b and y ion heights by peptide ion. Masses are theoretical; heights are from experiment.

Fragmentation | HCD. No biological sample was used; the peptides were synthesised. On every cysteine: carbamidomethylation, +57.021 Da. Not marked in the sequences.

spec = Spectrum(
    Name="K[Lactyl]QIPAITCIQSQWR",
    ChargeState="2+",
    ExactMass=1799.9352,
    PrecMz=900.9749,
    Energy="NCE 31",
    mzs=[175.119,329.182,361.198,442.266,489.257,576.289,610.356,704.347,736.888,813.919,817.432,984.518,1078.510,1262.631,1359.684],
    intensities=[38,100,2,40,3,7,4,11,1,2,4,1,2,14,3],
    assignment=["y1","b2","y2","b3","y3","y4","b5","y5","y12^2","b13^2","y6","b8","y8","y10","y11"]
)

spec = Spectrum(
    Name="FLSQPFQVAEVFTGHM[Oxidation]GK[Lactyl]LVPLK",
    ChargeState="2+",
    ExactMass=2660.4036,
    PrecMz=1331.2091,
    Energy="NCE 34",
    mzs=[147.113,260.197,261.160,348.192,357.250,456.318,826.540,1268.703,1415.771],
    intensities=[39,17,48,12,100,8,12,9,10],
    assignment=["y1","y2","b2","b3","y3","y4","y7","y11","y12"]
)

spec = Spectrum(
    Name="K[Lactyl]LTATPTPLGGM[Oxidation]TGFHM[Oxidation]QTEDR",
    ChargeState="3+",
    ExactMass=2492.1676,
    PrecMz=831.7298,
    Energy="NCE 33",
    mzs=[175.119,290.146,314.207,415.255,419.188,486.292,520.236,587.340,648.295,749.806,795.330,806.348,854.875,905.398,923.447,932.389,953.925,1004.449,1079.458,1090.491,1136.479,1237.527,1441.583,1498.605,1611.689,1708.742],
    intensities=[49,22,68,81,6,11,17,10,13,20,14,4,100,6,4,17,54,12,7,8,11,12,5,16,5,11],
    assignment=["y1","y2","b2","b3","y3","b4","y4","b5","y5","y13^2","y6","y14^2","y15^2","y16^2","b17^2","y7","y17^2","y18^2","y8","y20^2","y9","y10","y12","y13","y14","y15"]
)

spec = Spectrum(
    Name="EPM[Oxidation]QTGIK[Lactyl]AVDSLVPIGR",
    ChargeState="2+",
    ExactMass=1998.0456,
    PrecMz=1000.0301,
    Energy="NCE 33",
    mzs=[175.119,227.103,232.140,345.224,374.138,442.277,502.197,541.346,603.244,654.430,673.319,741.462,773.350,856.489,935.509,955.557,1026.594,1143.571,1226.710,1339.794,1396.816,1497.864,1625.922],
    intensities=[4,1,9,2,1,100,1,11,1,3,1,27,1,19,1,16,36,1,43,9,40,19,4],
    assignment=["y1","b2","y2","y3","b3","y4","b4","y5","b5","y6","b12^2","y7","b7","y8","y17^2","y9","y10","b10","y11","y12","y13","y14","y15"]
)

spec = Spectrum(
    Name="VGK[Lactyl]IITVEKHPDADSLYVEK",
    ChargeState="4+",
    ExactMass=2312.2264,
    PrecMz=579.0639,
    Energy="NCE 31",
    mzs=[147.113,157.097,269.647,276.155,292.194,326.189,342.718,357.213,375.224,393.236,463.929,470.297,520.821,538.287,568.777,583.381,615.319,637.307,651.371,653.014,701.354,738.403,738.727,765.875,815.410,831.938,853.430,865.933,888.481,912.540,922.475,924.467,970.012,979.017,1039.494,1136.547,1273.606,1401.701],
    intensities=[71,56,2,32,4,44,10,100,25,54,18,43,3,60,39,27,21,9,6,7,22,25,9,27,22,13,38,70,6,9,51,14,11,17,4,46,9,3],
    assignment=["y1","b2","y4^2","y2","b5^2","y5^2","b6^2","b3","y3","b10^3","b12^3","b4","b9^2","y4","y10^2","b5","y16^3","y11^2","y5","y17^3","y12^2","y6","y19^3","y13^2","y14^2","b15^2","y7","y15^2","b16^2","b8","y16^2","y8","b17^2","y17^2","y9","y10","y11","y12"]
)

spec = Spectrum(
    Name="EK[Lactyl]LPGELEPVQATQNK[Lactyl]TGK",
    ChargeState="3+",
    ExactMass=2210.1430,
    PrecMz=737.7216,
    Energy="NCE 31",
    mzs=[147.113,204.134,299.166,305.182,330.166,420.229,424.727,443.250,505.298,533.277,597.324,619.341,622.336,646.840,686.857,726.367,747.400,839.451,848.447,884.957,919.484,941.499,968.494,1047.543,1146.611,1164.615,1243.664,1614.833],
    intensities=[45,25,26,18,100,9,6,47,11,11,14,28,17,11,6,33,22,21,26,2,39,6,21,27,39,4,18,3],
    assignment=["y1","y2","b5^2","y3","b2","b7^2","y7^2","b3","y4","b9^2","b5","y5","y11^2","b11^2","y12^2","b6","y6","b7","y7","y16^2","y8","y17^2","b8","y9","y10","b10","y11","y14"]
)